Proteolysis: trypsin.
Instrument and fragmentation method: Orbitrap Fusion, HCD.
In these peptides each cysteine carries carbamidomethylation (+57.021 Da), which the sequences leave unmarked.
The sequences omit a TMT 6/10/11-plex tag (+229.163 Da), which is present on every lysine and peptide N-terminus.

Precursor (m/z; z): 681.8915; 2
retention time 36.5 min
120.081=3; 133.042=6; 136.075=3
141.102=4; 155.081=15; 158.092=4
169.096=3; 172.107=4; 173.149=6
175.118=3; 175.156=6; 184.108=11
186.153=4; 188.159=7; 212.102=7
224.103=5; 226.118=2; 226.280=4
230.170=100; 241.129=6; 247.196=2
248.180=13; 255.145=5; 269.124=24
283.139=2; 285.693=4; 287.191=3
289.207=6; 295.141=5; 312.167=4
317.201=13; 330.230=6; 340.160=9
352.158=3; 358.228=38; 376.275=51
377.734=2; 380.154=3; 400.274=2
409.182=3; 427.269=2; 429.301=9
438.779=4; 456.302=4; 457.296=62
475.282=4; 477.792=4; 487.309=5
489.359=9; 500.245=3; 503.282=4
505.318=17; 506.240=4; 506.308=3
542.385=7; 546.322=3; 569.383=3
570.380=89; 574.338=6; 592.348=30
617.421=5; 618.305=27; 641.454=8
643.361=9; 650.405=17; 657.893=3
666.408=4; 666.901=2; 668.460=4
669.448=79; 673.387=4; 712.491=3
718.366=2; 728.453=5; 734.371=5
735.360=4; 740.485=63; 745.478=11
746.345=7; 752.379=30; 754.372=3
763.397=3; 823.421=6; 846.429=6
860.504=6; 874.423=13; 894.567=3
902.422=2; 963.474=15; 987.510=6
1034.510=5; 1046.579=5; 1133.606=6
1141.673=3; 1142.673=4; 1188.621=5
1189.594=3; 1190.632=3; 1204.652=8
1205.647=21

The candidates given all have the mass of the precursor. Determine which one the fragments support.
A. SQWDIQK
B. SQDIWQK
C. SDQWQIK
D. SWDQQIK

Answer: D (SWDQQIK). Matching the b and y ions to the spectrum gives 5 for A, 4 for B, 7 for C and 11 for D.

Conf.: 99%
Annotated peaks: intact tag 230.170, a1 289.207, b1 317.201, y1 376.275, a2 475.282, y2 489.359, b2 503.282, y3 617.421, b3 618.305, prec-NH3(2+) 673.387, y4-NH3 728.453, y4 745.478, a5 846.429, y5 860.504, b5 874.423, b6 987.510, y6 1046.579